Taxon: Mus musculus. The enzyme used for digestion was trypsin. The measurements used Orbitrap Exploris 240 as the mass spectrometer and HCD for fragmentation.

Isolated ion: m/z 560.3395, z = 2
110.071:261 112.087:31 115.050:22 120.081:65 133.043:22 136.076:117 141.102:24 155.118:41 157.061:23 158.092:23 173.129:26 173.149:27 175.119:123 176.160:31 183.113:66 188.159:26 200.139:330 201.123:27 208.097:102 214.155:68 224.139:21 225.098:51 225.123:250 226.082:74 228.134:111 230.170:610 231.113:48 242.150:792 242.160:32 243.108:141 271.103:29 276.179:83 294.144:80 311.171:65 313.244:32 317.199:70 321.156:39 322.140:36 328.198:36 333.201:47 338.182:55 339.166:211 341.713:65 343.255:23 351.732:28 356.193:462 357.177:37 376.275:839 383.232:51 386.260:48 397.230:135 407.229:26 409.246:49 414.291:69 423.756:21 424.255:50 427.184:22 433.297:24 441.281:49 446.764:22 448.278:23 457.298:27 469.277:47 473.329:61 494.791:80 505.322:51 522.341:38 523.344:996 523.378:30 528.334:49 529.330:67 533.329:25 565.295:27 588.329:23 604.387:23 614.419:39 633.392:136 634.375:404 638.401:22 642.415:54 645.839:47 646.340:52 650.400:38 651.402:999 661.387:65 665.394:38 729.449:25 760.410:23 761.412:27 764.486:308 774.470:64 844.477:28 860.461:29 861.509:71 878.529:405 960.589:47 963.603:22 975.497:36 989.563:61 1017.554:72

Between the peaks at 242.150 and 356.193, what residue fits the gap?
A residue mass of 114.043, that of asparagine (N), matches the observed gap of 114.043.

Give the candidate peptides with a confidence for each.
LQNIQFK[TMT6plex] 98%

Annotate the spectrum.
- 120.081: imm. F
- 200.139: int NI-CO
- 214.155: a2
- 224.139: b2-H2O
- 225.123: b2-NH3
- 228.134: int NI
- 230.170: cleaved tag
- 242.150: b2
- 243.108: int QN
- 328.198: a3
- 338.182: b3-H2O
- 339.166: b3-NH3
- 356.193: b3
- 376.275: y1
- 441.281: a4
- 469.277: b4
- 523.344: y2
- 633.392: y3-H2O
- 634.375: y3-NH3
- 651.402: y3
- 764.486: y4
- 861.509: y5-NH3
- 878.529: y5
- 989.563: y6-NH3

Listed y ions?
y1, y2, y3, y4 and y5.

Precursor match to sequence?
m/z (calc) = 560.3398; error = -0.6 ppm.